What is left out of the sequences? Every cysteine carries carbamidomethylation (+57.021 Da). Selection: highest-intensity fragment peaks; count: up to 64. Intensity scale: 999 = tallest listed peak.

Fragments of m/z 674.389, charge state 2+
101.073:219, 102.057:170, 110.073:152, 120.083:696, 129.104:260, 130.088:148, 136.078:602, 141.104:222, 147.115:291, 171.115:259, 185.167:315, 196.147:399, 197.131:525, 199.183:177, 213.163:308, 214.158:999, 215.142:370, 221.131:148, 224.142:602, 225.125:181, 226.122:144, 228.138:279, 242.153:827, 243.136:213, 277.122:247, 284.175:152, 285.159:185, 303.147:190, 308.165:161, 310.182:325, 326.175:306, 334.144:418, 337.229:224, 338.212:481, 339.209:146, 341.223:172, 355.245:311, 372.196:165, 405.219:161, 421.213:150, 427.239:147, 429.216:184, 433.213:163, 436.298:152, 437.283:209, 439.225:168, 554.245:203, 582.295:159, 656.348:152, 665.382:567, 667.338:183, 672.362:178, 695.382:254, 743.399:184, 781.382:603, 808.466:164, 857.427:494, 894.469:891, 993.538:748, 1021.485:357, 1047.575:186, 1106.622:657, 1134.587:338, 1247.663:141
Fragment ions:
147.115 → y1 +K
310.182 → y2 +Y
439.225 → y3 +E
667.338 → y5 +LD
781.382 → y6 +N
894.469 → y7 +L
993.538 → y8 +V
1106.622 → y9 +I
242.153 → b2 +QL
129.104 → y1-18
130.088 → y1-17
421.213 → y3-18
224.142 → b2-18
225.125 → b2-17
337.229 → b3-18
338.212 → b3-17
436.298 → b4-18
437.283 → b4-17
101.073 → a1
214.158 → a2
665.382 → p-18^2
185.167 → internal IV-28
213.163 → internal IV
228.138 → internal LN
341.223 → internal LNL
102.057 → E immonium
136.078 → Y immonium
What it could be:
#1 QLIVLNLDEYK, very strong
Molecular formula: C62H102N14O19
Calculated mass: 1346.7446 Da
Intensity explained: 54%
Bond coverage: 8 of 10
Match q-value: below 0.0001
Precursor neutral mass: 1346.763 Da

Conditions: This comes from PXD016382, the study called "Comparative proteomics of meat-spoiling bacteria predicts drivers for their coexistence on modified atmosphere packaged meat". Experimental condition: material: bacterial cells; medium: meat simulation medium; time: exponential growth phase. enzyme=trypsin. Instrument: Q Exactive HF-X; fragmentation: HCD.